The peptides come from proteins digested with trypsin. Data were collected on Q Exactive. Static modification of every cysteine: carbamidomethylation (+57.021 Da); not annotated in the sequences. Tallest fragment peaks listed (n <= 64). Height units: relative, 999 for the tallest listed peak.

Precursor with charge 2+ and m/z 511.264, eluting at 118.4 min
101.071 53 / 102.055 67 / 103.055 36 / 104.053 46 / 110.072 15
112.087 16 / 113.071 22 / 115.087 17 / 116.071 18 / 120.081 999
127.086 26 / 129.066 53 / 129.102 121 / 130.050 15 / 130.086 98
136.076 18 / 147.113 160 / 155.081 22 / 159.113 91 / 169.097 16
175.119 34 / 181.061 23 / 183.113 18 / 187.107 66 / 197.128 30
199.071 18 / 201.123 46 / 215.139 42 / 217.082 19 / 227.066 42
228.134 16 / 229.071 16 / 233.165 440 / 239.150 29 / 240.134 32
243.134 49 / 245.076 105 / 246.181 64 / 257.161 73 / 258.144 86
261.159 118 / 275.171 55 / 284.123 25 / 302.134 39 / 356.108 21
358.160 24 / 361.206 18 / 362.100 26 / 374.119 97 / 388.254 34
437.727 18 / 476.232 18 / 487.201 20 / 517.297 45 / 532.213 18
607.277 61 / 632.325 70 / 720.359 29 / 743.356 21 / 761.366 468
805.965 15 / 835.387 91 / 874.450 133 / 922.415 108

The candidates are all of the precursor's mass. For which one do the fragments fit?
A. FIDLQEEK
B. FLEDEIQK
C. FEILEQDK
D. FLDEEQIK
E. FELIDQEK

B.

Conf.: 99%
Fragment ions: [(120.081, "immonium F"), (761.366, "y6"), (233.165, "a2"), (147.113, "y1"), (874.450, "y7"), (129.102, "y1-H2O"), (261.159, "b2"), (245.076, "internal-ED"), (130.086, "y1-NH3"), (374.119, "internal-EDE"), (258.144, "y2-NH3"), (257.161, "y2-H2O"), (632.325, "y5"), (102.055, "immonium E"), (275.171, "y2"), (101.071, "immonium Q"), (243.134, "internal-LE"), (517.297, "y4"), (227.066, "internal-ED-H2O"), (215.139, "internal-LE-CO"), (388.254, "y3"), (358.160, "internal-LED"), (356.108, "internal-EDE-H2O"), (743.356, "y6-H2O"), (487.201, "internal-LEDE"), (217.082, "internal-ED-CO"), (437.727, "y7^2")]